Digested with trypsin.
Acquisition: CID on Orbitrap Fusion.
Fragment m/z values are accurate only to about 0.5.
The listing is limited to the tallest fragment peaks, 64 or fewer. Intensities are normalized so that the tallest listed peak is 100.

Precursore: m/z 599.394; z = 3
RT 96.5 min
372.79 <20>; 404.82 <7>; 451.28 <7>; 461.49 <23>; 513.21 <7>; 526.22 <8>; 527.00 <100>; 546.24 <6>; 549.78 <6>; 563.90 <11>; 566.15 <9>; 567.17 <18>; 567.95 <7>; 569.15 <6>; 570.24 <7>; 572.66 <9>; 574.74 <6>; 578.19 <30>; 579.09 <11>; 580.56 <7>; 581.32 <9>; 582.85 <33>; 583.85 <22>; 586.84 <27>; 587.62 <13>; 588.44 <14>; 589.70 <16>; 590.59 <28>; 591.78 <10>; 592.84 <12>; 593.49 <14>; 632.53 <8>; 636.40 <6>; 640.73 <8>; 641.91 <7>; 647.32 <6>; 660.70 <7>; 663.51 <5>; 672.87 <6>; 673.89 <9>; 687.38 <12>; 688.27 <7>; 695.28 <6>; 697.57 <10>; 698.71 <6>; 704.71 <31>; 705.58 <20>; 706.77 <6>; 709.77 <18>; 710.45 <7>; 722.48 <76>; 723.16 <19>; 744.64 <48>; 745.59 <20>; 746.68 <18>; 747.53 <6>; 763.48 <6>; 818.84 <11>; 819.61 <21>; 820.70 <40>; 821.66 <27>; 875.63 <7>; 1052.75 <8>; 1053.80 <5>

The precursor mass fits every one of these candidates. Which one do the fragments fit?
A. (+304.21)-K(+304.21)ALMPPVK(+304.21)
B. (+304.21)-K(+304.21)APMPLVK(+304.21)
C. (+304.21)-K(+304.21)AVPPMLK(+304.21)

(+304.21)-K(+304.21)ALMPPVK(+304.21), candidate A.

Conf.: fairly confident, 95%
Fragment annotation: 372.79 -> y4++, 404.82 -> b2++, 451.28 -> y1, 461.49 -> b3++, 527.00 -> b4++, 593.49 -> precursor-H2O+++, 647.32 -> y3, 673.89 -> b7++, 744.64 -> y4, 745.59 -> y4 M+1, 875.63 -> y5, 1052.75 -> b4, 1053.80 -> b4 M+1